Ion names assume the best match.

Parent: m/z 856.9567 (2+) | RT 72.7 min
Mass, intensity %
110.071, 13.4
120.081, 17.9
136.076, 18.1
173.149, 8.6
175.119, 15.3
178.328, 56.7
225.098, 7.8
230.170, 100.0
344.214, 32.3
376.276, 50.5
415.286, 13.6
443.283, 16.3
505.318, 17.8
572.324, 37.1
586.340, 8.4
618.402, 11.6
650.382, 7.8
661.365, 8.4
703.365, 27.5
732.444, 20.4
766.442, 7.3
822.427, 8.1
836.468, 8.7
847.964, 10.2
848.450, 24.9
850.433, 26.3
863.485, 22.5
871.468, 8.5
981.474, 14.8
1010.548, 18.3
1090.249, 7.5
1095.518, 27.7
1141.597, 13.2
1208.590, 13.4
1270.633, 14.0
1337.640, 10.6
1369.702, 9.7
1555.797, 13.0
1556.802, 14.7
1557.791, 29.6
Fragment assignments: {"376.276": "y1+ +K[TMT6plex]", "505.318": "y2+ +E", "618.402": "y3+ +I", "732.444": "y4+ +N", "863.485": "y5+ +M", "1010.548": "y6+ +F", "1141.597": "y7+ +M", "1270.633": "y8+ +E", "1369.702": "y9+ +V", "344.214": "b1+ +[TMT6plex]-N", "443.283": "b2+ +V", "572.324": "b3+ +E", "703.365": "b4+ +M", "850.433": "b5+ +F", "981.474": "b6+ +M", "1095.518": "b7+ +N", "1208.590": "b8+ +I", "1337.640": "b9+ +E", "415.286": "a2+", "847.964": "p-H2O++", "848.450": "p-NH3++", "120.081": "F immonium", "230.170": "whole tag"}
Putative peptide: [TMT6plex]-NVEMFMNIEK[TMT6plex] - very high, 99%
Mods: a TMT 6/10/11-plex tag on the N-terminus and a TMT 6/10/11-plex tag on K10
Monoisotopic mass: 1711.9043 Da
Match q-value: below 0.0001
Precursor neutral mass: 1711.899 Da

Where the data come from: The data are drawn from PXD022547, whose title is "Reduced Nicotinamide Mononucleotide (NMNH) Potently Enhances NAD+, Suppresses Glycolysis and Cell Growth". Sample source (organism): Homo sapiens. Experimental condition: material: cultured cells. The proteins were cleaved with trypsin. Instrument: Orbitrap Fusion Lumos; fragmentation: HCD.